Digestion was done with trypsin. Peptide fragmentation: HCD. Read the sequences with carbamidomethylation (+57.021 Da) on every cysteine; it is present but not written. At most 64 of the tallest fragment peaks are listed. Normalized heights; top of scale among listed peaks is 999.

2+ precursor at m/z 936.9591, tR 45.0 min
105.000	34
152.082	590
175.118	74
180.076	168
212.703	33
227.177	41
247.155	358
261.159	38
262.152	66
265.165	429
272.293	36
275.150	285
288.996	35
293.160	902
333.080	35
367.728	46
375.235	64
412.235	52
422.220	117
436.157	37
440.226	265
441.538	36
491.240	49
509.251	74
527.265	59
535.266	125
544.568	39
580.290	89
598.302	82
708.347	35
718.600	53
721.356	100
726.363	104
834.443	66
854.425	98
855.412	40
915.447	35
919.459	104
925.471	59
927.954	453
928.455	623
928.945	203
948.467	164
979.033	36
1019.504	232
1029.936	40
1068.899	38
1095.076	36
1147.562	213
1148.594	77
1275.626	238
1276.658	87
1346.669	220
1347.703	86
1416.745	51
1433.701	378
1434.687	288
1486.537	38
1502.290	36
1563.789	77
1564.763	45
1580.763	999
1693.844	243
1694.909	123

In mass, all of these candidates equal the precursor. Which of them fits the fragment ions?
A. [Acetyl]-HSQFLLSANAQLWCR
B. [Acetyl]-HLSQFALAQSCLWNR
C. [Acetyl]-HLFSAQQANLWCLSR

Candidate C: [Acetyl]-HLFSAQQANLWCLSR.

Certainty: 0.99
Labelled peaks:
mz,ion
152.082,a1
175.118,y1
180.076,b1
261.159,internal LF
262.152,y2
265.165,a2
275.150,b2-H2O
293.160,b2
375.235,y3
412.235,a3
422.220,b3-H2O
440.226,b3
509.251,b4-H2O
527.265,b4
535.266,y4
580.290,b5-H2O
598.302,b5
708.347,b6-H2O
721.356,y5
726.363,b6
834.443,y6
854.425,b7
925.471,b8
927.954,prec-H2O²⁺
928.455,prec-NH3²⁺
948.467,y7
1019.504,y8
1147.562,y9
1275.626,y10
1346.669,y11
1433.701,y12
1580.763,y13
1693.844,y14